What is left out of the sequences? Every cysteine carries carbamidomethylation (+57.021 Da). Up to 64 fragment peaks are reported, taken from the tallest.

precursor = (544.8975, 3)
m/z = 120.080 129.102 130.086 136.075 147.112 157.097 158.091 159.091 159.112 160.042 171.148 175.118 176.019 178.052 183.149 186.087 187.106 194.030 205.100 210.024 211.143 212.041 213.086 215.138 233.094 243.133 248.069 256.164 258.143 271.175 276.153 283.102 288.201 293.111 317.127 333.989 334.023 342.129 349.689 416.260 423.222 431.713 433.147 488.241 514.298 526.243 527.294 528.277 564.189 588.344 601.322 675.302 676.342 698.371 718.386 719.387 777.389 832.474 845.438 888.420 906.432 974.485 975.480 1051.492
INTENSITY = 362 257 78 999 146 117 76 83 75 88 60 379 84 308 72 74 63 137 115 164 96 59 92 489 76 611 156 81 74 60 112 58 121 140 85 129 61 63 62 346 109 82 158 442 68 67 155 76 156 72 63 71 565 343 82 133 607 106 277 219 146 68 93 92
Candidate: SCQGMYETMEQLR (confidence 99%)
Monoisotopic mass: 1631.6742 Da; Precursor mass error: -2.2 ppm; Share of listed intensity explained: 41%; Source protein: TBC1 domain family member 10B (TBC1D10B, Q4KMP7); Location: 572-584; Neutral mass: 1631.671 Da
Fragment ions: 136.075: imm(Y) | 158.091: y1-NH3 | 175.118: y1 | 248.069: b2 | 271.175: y2-NH3 | 288.201: y2 | 317.127: internal-QGM | 416.260: y3 | 433.147: b4 | 526.243: y8-H2O^2 | 527.294: y4-H2O | 528.277: y4-NH3 | 564.189: b5 | 676.342: y5 | 777.389: y6 | 888.420: y7-H2O | 906.432: y7 | 1051.492: y8-H2O

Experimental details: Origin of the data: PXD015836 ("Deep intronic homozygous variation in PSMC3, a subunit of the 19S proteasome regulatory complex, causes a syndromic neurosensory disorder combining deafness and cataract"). The sample under study is from Homo sapiens. The instrument was Q Exactive.